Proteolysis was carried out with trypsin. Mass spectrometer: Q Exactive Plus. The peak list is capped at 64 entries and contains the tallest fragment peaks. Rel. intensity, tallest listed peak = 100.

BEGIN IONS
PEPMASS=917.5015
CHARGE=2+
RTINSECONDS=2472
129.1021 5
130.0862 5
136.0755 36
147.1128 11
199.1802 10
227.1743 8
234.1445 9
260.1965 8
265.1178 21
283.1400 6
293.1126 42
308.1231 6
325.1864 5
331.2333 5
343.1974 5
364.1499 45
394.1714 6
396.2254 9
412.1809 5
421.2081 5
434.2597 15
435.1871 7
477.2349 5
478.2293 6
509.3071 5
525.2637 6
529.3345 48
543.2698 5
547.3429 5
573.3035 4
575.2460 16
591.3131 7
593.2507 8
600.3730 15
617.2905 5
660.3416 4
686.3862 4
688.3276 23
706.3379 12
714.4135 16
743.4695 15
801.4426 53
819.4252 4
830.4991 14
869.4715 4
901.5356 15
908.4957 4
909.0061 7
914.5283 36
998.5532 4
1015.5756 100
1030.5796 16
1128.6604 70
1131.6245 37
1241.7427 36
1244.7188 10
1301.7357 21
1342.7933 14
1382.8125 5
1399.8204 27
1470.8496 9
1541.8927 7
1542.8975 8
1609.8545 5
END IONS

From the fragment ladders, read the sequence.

The precursor, m/z 917.5015 with charge state 2+, has neutral mass 1832.988 Da.

y ions read from the C-terminal end; the starting point is water plus a proton (19.018):
y1 147.1128: +128.0950 = K
y2 260.1965: +113.0837 = L/I
y3 331.2333: +71.0368 = A
y5 529.3345: +198.1012 = a mass that would fit P + T
y6 600.3730: +71.0385 = A
y7 714.4135: +114.0405 = N
y8 801.4426: +87.0291 = S
y9 914.5283: +113.0857 = L/I
y10 1015.5756: +101.0473 = T
y11 1128.6604: +113.0848 = L/I
y12 1241.7427: +113.0823 = L/I
y13 1342.7933: +101.0506 = T
y14 1399.8204: +57.0271 = G
y15 1470.8496: +71.0292 = A
y16 1541.8927: +71.0431 = A
Subtract the last y ion from the whole peptide (MH+): 292.10 = a mass that would fit E + Y

The b series goes from the N-terminus, and its starting value is a proton (1.007):
b2 293.1126: +292.1053 = a mass that would fit E + Y
b3 364.1499: +71.0373 = A
b4 435.1871: +71.0372 = A
b6 593.2507: +158.0636 = a mass that would fit A + S, or G + T
b7 706.3379: +113.0872 = L/I
b8 819.4252: +113.0873 = L/I

That gives <gap 292.1053>AAGTLLTLSNA<gap 198.1012>ALK; these steps do not settle the rest. I and L are not distinguished.

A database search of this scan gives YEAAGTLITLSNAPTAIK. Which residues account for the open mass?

292.1053: YE, 292.106 by calculation
198.1012: PT, 198.100 by calculation
Peptide mass: 1832.988 Da (calculated).

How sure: 0.99
Marked peaks: 129.10 y1-H2O, 130.09 y1-NH3, 136.08 imm. Y, 147.11 y1, 199.18 int LI-CO, 227.17 int LI, 260.20 y2, 265.12 a2, 283.14 int NAP, 293.11 b2, 331.23 y3, 343.20 int AGTL, 364.15 b3, 435.19 b4, 529.33 y5, 575.25 b6-H2O, 593.25 b6, 600.37 y6, 688.33 b7-H2O, 706.34 b7, 714.41 y7, 801.44 y8, 819.43 b8, 908.50 prec-H2O++, 914.53 y9, 998.55 y10-NH3, 1015.58 y10, 1128.66 y11, 1241.74 y12, 1342.79 y13, 1399.82 y14, 1470.85 y15, 1541.89 y16, 1542.90 y16 13C